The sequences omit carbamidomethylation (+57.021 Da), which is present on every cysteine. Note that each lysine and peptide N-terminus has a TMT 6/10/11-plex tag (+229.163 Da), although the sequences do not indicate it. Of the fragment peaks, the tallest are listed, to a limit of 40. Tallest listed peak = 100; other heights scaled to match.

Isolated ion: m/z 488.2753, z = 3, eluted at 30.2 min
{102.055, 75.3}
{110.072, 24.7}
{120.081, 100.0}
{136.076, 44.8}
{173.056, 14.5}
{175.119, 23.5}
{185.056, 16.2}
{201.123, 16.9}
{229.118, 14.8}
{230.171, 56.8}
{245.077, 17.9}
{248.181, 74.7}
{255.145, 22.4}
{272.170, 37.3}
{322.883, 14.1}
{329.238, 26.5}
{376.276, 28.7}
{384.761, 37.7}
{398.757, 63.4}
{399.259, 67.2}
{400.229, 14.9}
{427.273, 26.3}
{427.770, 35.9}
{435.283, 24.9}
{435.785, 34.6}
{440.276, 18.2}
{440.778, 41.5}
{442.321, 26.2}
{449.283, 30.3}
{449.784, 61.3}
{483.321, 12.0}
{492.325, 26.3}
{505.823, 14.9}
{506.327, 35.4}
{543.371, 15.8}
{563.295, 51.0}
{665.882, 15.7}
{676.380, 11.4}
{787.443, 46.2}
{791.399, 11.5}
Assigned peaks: 102.055 E immonium, 136.076 Y immonium, 175.119 y1, 230.171 whole tag, 255.145 y2-NH3, 272.170 y2, 329.238 b1, 400.229 y3, 442.321 b2, 543.371 b3, 563.295 y4, 676.380 y5, 787.443 b5, 791.399 y6
Call: VLTEDIYQPR (prob. 0.99)
Elemental formula: C63[13C]4H108N15[15N]O20
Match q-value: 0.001
Source protein: Alpha-2-macroglobulin variant 5 (A2M, K4JDR8)
Position in protein: 126-135
Taxon: Bos taurus
Stretches of unproven order: none

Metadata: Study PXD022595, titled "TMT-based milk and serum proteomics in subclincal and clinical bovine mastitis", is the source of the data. Biological source: Bos taurus. Naturally occurring bovine mastitis was studied by quantifying milk and serum proteome changes in healthy cows, cows with subclinical mastitis and cows with clinical mastitis. Samples from individual cows were TMT sixplex labelled together with a pooled internal standard and analysed by shotgun LC-MS/MS; these runs are the serum sets. Conditions of this sample: material: serum. Proteolysis: trypsin. Source instrument: Q Exactive.